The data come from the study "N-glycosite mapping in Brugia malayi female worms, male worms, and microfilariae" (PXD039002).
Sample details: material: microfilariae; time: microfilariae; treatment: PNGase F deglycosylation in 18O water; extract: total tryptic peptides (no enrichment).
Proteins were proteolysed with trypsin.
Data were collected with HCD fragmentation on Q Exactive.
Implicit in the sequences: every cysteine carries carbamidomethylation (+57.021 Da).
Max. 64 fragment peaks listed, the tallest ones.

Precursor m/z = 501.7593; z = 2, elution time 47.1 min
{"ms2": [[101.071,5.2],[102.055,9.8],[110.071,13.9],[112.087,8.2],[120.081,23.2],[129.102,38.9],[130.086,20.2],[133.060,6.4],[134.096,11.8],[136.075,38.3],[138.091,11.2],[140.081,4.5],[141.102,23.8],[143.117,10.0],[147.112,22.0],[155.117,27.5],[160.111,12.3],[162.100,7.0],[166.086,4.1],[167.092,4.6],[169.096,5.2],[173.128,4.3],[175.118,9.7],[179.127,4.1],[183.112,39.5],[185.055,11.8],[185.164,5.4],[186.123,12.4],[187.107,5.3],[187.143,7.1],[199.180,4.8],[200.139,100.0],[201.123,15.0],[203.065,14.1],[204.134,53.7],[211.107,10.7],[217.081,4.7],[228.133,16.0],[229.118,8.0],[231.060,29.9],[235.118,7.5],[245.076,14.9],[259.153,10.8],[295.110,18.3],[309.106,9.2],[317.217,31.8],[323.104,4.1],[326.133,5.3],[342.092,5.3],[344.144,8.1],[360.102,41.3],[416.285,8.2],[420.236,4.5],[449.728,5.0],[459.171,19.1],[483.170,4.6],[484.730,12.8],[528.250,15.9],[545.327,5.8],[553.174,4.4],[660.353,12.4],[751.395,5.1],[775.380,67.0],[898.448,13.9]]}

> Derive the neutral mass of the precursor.
1001.504 Da [(m/z − 1.00728) × 2].

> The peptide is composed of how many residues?
The peptide has 9 residues.

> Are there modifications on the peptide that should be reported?
Negative.

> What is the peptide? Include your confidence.
NLDDEVIGK, almost certain

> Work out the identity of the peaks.
m/z 102.055: imm. E
m/z 129.102: y1-H2O
m/z 130.086: y1-NH3
m/z 147.112: y1
m/z 186.123: y2-H2O
m/z 187.107: y2-NH3
m/z 200.139: a2
m/z 204.134: y2
m/z 211.107: b2-NH3
m/z 228.133: b2
m/z 317.217: y3
m/z 326.133: b3-NH3
m/z 342.092: internal DDE-H2O
m/z 344.144: internal LDD
m/z 360.102: internal DDE
m/z 416.285: y4
m/z 459.171: internal DDEV
m/z 545.327: y5
m/z 660.353: y6
m/z 775.380: y7

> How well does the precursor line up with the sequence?
Error +1.1 ppm vs. calculated m/z 501.7587.